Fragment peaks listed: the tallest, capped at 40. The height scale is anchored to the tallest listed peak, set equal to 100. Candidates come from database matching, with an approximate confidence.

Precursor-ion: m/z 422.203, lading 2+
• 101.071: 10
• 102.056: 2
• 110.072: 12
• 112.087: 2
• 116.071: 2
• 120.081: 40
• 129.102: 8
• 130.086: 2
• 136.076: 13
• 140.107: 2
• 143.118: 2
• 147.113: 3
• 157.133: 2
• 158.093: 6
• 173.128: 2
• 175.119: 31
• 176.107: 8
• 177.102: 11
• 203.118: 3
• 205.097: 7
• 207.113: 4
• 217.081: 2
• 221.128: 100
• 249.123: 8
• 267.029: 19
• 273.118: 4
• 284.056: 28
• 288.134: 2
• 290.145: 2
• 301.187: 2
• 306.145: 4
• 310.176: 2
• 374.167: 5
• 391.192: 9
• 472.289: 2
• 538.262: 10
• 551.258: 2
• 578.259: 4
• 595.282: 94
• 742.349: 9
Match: TFGFTDR (almost certain)
Mods: none
Cleavages seen: 6 of 6
Source protein: Crystallin, beta B1,-like 2 (crybb1l2, A7E2K5)
Organism: Danio rerio
Specificity: one end was not made by the enzyme
Assigned peaks: 112.087 is immonium R-NH3 | 120.081 is immonium F | 158.093 is y1-NH3 | 175.119 is y1 | 177.102 is FG-CO internal | 205.097 is FG internal | 217.081 is TD internal | 221.128 is a2 | 249.123 is b2 | 273.118 is y2-NH3 | 288.134 is b3-H2O | 290.145 is y2 | 306.145 is b3 | 374.167 is y3-NH3 | 391.192 is y3 | 538.262 is y4 | 578.259 is y5-NH3 | 595.282 is y5 | 742.349 is y6

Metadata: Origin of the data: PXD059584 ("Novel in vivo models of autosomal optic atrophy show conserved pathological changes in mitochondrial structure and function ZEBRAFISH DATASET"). Origin (species): Danio rerio. Conditions of this sample: material: larval heads. Protease for the digest: trypsin. Acquisition instrument: Q Exactive. The software merged each recognised isotope cluster into one peak at charge 1.